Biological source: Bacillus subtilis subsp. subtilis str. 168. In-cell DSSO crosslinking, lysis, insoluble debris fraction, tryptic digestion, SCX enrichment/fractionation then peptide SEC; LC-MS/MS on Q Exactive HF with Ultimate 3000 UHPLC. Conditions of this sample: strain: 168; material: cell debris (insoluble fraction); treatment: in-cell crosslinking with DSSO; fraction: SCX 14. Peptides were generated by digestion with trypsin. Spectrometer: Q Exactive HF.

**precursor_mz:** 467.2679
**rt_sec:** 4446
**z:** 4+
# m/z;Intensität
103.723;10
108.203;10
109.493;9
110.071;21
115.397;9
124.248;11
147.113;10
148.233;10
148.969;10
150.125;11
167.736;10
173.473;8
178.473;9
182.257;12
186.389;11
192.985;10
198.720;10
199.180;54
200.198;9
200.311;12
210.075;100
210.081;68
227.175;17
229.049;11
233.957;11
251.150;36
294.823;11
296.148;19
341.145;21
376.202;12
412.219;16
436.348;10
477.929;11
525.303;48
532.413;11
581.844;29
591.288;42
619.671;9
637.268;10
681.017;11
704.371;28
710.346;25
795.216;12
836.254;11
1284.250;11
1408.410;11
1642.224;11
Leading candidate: IHPDQLLLLIDEYRK
Assignment confidence: 99%
Mods: none
Monoisotopic mass: 1865.0411 Da
Share of listed intensity explained: 34%
Bonds covered: 7 of 14
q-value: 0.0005
From protein: GTPase Era (era, P42182)
Taxon: Bacillus subtilis
Interpreted peaks:
147.113 → y1
710.346 → y5
412.219 → y6 2+
525.303 → y8 2+
581.844 → y9 2+
251.150 → b2
591.288 → b5
296.148 → b5 2+
704.371 → b6
341.145 → internal PDQ
110.071 → Imm-H